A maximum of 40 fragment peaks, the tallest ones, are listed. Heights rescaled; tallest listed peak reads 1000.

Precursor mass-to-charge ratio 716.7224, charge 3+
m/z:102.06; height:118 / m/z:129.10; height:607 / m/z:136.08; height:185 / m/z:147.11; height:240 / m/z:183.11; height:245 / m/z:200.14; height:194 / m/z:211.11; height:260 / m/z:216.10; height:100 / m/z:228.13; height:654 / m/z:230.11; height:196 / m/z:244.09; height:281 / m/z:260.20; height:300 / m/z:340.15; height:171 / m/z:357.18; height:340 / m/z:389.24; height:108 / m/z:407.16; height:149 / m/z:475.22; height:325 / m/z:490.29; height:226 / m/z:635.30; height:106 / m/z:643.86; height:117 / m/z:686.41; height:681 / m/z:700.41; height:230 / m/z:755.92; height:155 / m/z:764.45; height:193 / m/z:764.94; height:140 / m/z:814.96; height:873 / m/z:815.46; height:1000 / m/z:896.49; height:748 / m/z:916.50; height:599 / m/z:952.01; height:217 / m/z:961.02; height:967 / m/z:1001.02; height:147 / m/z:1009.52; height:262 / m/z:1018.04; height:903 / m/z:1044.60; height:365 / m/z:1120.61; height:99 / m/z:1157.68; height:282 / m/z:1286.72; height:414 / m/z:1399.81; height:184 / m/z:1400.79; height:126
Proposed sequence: INEYTQIELKTEPVTELK, 0.99
Monoisotopic mass: 2147.1362 Da; Precursor error: +4.3 ppm; Backbone bonds with an ion: 14 of 17; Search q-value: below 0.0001; From protein: CDC48 cell division cycle protein family member (MMP0176, Q6M0U2); Residues whose order the peaks leave open: T5-Q6, T11-E12, P13-V14
What each peak is: y(1)+ 147.11; y(2)+ 260.20; y(3)+ 389.24; y(4)+ 490.29; y(6)+ 686.41; y(8)+ 916.50; y(9)+ 1044.60; y(10)+ 1157.68; y(11)+ 1286.72; y(11)++ 643.86; y(12)+ 1399.81; y(12)++ 700.41; y(14)++ 814.96; y(15)++ 896.49; y(16)++ 961.02; y(17)++ 1018.04; b(2)+ 228.13; b(3)+ 357.18; y(1)-H2O+ 129.10; y(13)-NH3++ 755.92; y(16)-H2O++ 952.01; y(17)-NH3++ 1009.52; b(2)-NH3+ 211.11; b(3)-NH3+ 340.15; a(2)+ 200.14; int NE-CO 216.10; int TQ 230.11; int NE 244.09; int NEY 407.16; E immonium 102.06; Y immonium 136.08; y(14)++ isotope 815.46

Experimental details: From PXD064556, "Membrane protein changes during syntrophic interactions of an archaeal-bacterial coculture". The study's record names Nitratidesulfovibrio vulgaris str. Hildenborough and Methanococcus maripaludis S2. Experimental condition: treatment: monoculture; material: whole cells; medium: CCMA medium, anaerobic, 37 °C; time: stationary phase. Digestion: trypsin. MS2 spectra: HCD, acquired on Orbitrap Exploris 480.